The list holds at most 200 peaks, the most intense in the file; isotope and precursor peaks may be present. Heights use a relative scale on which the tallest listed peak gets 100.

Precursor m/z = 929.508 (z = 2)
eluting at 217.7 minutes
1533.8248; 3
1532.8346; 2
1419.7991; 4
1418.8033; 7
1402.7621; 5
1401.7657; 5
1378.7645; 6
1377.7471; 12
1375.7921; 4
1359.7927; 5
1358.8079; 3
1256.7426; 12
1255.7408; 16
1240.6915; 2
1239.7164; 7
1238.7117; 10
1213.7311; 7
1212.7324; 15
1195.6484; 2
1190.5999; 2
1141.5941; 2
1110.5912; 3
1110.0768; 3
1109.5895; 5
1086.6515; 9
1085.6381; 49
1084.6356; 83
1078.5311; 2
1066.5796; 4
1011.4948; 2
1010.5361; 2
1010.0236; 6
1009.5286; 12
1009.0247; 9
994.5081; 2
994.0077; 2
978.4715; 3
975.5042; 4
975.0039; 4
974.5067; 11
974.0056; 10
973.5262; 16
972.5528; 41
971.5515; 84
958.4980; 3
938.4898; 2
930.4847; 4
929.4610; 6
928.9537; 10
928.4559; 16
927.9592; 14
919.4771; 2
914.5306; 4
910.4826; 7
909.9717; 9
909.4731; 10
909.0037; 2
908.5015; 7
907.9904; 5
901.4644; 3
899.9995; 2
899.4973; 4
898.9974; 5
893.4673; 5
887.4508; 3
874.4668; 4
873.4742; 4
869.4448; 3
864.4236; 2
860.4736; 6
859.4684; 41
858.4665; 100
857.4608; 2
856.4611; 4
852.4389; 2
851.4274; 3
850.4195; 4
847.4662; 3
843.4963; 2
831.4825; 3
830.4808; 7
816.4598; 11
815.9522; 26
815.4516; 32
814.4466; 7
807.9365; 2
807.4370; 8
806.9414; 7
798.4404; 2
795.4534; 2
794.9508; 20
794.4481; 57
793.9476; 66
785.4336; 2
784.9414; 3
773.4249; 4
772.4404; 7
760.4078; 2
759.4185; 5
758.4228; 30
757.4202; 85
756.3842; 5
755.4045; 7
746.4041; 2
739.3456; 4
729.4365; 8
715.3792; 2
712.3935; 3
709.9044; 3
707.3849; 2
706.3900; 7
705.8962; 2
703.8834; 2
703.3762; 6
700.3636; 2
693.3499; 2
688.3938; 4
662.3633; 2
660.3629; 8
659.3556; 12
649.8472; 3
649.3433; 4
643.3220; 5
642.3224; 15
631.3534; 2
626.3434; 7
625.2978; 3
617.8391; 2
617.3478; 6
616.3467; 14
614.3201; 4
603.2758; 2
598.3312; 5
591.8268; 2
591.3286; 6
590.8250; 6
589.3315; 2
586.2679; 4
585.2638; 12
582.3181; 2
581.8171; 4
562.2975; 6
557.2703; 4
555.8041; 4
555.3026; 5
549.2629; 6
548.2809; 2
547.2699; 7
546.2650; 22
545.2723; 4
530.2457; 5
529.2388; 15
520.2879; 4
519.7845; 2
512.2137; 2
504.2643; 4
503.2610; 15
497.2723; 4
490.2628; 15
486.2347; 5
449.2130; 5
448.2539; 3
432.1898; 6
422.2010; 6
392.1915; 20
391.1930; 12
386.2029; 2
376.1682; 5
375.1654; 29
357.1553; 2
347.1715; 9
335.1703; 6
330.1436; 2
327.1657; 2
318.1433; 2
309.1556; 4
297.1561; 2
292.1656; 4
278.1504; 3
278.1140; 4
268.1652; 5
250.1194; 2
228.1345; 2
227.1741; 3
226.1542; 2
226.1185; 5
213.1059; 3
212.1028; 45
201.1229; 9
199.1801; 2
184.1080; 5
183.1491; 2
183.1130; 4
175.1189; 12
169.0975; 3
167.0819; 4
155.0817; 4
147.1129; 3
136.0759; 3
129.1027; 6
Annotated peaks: 136.08 Y immonium; 169.10 int(PA); 175.12 y(1); 184.11 int(PN-CO); 199.18 int(LI-CO); 201.12 a(2); 212.10 int(PN); 213.11 int(PN) isotope; 227.17 int(LI); 250.12 int(NY-CO); 268.17 int(PAV); 278.11 int(NY); 335.17 int(YK[+43.0058]); 375.17 int(PNY); 376.17 int(PNY) isotope; 391.19 y(3); 422.20 b(4)-H2O; 448.25 int(YK[+43.0058]L); 449.21 int(NYK[+43.0058]); 490.26 y(4); 546.27 int(PNYK[+43.0058]); 547.27 int(PNYK[+43.0058]) isotope; 562.30 int(NYK[+43.0058]L); 585.26 b(5)-H2O; 586.27 b(5)-H2O isotope; 589.33 y(5); 590.83 b(10)-H2O++; 591.33 b(10)-H2O++ isotope; 591.83 b(10)-H2O++ 2nd isotope; 603.28 b(5); 626.34 b(11)-H2O++; 659.36 int(PNYK[+43.0058]L); 660.36 int(PNYK[+43.0058]L) isotope; 709.90 y(12)++; 757.42 y(7); 758.42 y(7) isotope; 772.44 int(PNYK[+43.0058]LI); 806.94 y(14)-NH3++; 807.44 y(14)-NH3++ isotope; 807.94 y(14)-NH3++ 2nd isotope; 815.45 y(14)++; 815.95 y(14)++ isotope; 816.46 y(14)++ 2nd isotope; 858.47 y(8); 859.47 y(8) isotope; 860.47 y(8) 2nd isotope; 869.44 b(7)-H2O; 971.55 y(9); 972.55 y(9) isotope; 1084.64 y(10); 1085.64 y(10) isotope; 1238.71 y(11)-NH3; 1239.72 y(11)-NH3 isotope; 1255.74 y(11); 1256.74 y(11) isotope; 1401.77 y(12)-NH3; 1402.76 y(12)-NH3 isotope; 1418.80 y(12); 1419.80 y(12) isotope; 1532.83 y(13); 1533.82 y(13) isotope
Candidate sequences: {"EVPNYK[+43.0058]LITPAVVSER": "moderate", "[+43.0058]-EVPNYKLITPAVVSER": "very low"}
Organism: Homo sapiens

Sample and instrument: Derived from Homo sapiens. The protease used was trypsin. Fragmentation = HCD.